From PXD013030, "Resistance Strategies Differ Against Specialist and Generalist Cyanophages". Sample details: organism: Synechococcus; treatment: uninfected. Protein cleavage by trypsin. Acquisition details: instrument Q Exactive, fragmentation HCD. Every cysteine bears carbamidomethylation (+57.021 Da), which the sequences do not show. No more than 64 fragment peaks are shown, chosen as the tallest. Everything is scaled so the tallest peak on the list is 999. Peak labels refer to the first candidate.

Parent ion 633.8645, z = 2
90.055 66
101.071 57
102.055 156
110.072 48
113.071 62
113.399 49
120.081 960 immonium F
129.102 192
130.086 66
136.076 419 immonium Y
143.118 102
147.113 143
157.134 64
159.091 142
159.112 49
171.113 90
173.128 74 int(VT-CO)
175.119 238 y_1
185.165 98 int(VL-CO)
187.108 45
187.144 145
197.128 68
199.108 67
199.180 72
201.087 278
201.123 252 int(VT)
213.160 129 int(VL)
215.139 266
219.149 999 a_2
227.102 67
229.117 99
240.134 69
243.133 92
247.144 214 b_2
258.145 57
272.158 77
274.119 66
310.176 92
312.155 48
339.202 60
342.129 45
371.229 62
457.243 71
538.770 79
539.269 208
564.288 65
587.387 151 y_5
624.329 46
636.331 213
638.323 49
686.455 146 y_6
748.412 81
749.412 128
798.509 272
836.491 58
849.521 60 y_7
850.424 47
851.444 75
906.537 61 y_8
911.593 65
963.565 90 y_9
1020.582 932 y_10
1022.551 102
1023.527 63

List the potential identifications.
* FVGGGYVTVLVR, 99%

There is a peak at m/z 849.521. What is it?
The peak at m/z 849.521 belongs to y_7, i.e. the last 7 residues (YVTVLVR), charge 1+.

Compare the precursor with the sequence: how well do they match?
m/z (calc) = 633.8639; error = +1.0 ppm.